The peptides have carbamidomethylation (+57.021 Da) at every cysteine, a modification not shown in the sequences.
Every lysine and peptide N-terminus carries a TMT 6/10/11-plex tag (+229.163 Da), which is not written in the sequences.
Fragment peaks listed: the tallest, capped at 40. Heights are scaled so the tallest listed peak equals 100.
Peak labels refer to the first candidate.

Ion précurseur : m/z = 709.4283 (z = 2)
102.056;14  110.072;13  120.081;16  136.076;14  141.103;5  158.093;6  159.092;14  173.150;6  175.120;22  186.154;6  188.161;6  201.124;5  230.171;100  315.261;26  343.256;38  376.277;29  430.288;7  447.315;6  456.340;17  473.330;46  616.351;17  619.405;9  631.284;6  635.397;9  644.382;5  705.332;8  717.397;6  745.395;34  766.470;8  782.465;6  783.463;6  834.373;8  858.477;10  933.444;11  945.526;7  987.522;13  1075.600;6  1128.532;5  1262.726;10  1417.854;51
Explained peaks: no assignments
First choice: unknown

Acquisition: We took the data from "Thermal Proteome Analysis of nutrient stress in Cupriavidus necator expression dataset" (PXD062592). The sample comes from Cupriavidus necator H16. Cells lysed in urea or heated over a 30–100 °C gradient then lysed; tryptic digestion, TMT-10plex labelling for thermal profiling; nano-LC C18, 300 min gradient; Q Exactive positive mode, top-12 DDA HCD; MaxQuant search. Recorded for this sample: strain: H16; material: cells. Proteolysis was carried out with trypsin. Acquisition was done on Q Exactive. Processing: isotope clusters collapsed and converted to charge 1; other peaks left as measured.